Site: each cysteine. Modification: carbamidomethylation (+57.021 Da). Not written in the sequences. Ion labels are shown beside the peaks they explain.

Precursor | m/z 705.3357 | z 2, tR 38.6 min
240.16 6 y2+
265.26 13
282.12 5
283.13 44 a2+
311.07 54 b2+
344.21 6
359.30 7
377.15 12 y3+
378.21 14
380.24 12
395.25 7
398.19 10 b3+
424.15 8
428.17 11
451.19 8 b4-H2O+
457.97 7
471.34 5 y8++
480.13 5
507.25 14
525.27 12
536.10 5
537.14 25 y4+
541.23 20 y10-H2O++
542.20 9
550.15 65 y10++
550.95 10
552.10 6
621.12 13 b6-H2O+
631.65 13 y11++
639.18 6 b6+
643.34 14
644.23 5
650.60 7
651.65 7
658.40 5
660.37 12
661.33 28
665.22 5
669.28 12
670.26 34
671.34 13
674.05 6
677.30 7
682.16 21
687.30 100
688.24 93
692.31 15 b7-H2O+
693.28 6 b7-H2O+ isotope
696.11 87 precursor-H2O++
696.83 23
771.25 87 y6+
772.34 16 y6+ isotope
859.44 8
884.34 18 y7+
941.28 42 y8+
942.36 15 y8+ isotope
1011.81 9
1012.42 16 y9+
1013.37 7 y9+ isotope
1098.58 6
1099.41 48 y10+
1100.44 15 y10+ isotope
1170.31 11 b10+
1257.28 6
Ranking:
1) FYSAGLAYCHSK[+6.0201]	firm
PTMs: a heavy SILAC label on K12 | Molecular formula: C58[13C]6H90N16O18S | Precursor mass error: +1.9 ppm | Intensity explained: 54% | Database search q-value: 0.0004 | Residues whose order the peaks leave open: A7-Y8, S11-K12

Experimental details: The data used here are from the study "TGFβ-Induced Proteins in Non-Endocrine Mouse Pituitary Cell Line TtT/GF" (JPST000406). The sample comes from Mus musculus. The digestion used trypsin. The mass spectrometer used for acquisition was LTQ Orbitrap. MS2 resolution: low (0.5 m/z tolerance).